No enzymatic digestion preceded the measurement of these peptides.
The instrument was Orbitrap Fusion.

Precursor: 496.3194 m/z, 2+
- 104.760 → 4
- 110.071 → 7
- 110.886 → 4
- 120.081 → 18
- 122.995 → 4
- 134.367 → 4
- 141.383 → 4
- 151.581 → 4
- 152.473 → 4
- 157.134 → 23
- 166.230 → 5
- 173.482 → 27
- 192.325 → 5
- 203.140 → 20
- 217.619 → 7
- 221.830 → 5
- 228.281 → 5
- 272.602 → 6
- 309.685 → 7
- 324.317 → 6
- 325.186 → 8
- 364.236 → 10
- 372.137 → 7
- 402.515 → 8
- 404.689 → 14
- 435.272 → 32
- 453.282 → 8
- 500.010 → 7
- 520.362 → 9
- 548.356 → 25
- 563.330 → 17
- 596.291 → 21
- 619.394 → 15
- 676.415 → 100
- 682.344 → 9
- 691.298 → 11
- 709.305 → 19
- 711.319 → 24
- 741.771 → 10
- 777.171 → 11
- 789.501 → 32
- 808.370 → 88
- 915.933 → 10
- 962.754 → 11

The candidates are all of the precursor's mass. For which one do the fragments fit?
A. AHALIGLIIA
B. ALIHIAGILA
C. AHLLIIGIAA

It's B: ALIHIAGILA.

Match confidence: very strong
Identified fragments:
203.140 → y2
435.272 → b4
548.356 → b5
619.394 → b6
676.415 → b7
789.501 → b8
157.134 → a2
520.362 → a5
364.236 → internal LIH
110.071 → immonium H